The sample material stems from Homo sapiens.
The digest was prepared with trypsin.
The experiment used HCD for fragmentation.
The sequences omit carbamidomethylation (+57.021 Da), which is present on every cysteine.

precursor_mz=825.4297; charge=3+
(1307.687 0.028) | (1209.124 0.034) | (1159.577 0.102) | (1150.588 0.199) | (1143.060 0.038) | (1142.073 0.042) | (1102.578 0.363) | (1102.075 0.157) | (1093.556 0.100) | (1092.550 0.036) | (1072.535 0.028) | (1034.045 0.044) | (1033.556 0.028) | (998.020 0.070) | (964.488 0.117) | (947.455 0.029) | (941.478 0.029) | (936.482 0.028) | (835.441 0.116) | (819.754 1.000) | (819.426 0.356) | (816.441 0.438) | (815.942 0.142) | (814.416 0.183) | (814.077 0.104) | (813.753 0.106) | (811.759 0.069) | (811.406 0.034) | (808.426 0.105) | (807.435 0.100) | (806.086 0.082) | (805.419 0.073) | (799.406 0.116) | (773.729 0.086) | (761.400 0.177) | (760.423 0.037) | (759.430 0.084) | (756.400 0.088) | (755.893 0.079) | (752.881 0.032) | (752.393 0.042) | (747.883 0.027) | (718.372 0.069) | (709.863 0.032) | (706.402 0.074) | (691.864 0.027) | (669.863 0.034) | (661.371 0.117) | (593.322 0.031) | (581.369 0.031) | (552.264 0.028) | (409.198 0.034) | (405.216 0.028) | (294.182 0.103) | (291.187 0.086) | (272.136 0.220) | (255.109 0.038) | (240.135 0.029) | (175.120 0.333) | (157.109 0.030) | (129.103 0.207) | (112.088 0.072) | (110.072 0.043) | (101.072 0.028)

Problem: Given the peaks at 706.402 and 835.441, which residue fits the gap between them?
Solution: The gap amounts to 129.039; the matching residue is glutamate (E) at residue mass 129.043.

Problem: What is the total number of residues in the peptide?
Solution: Residue count: 20.

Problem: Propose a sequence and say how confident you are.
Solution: RDHALLEEQSKQQSNEHLRR, probability 0.99

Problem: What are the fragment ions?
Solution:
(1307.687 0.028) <b11> | (1209.124 0.034) <none> | (1159.577 0.102) <y19 2+> | (1150.588 0.199) <b19 2+> | (1143.060 0.038) <none> | (1142.073 0.042) <b19-NH3 2+> | (1102.578 0.363) <y18 2+ isotope> | (1102.075 0.157) <y18 2+> | (1093.556 0.100) <y18-NH3 2+> | (1092.550 0.036) <b9> | (1072.535 0.028) <b18 2+> | (1034.045 0.044) <none> | (1033.556 0.028) <y17 2+> | (998.020 0.070) <y16 2+> | (964.488 0.117) <b8> | (947.455 0.029) <b16 2+> | (941.478 0.029) <y15 2+> | (936.482 0.028) <none> | (835.441 0.116) <b7> | (819.754 1.000) <precursor-NH3 3+> | (819.426 0.356) <precursor-H2O 3+> | (816.441 0.438) <none> | (815.942 0.142) <none> | (814.416 0.183) <none> | (814.077 0.104) <none> | (813.753 0.106) <none> | (811.759 0.069) <none> | (811.406 0.034) <y13-H2O 2+> | (808.426 0.105) <none> | (807.435 0.100) <y6-NH3> | (806.086 0.082) <none> | (805.419 0.073) <none> | (799.406 0.116) <none> | (773.729 0.086) <none> | (761.400 0.177) <none> | (760.423 0.037) <none> | (759.430 0.084) <none> | (756.400 0.088) <y12 2+ isotope> | (755.893 0.079) <y12 2+> | (752.881 0.032) <none> | (752.393 0.042) <none> | (747.883 0.027) <none> | (718.372 0.069) <b12 2+> | (709.863 0.032) <b12-NH3 2+> | (706.402 0.074) <b6> | (691.864 0.027) <y11 2+> | (669.863 0.034) <none> | (661.371 0.117) <none> | (593.322 0.031) <b5> | (581.369 0.031) <y4> | (552.264 0.028) <none> | (409.198 0.034) <b3> | (405.216 0.028) <none> | (294.182 0.103) <none> | (291.187 0.086) <y4 2+> | (272.136 0.220) <b2> | (255.109 0.038) <b2-NH3> | (240.135 0.029) <none> | (175.120 0.333) <y1> | (157.109 0.030) <y1-H2O> | (129.103 0.207) <none> | (112.088 0.072) <imm(R-NH3)> | (110.072 0.043) <imm(H)> | (101.072 0.028) <imm(Q)>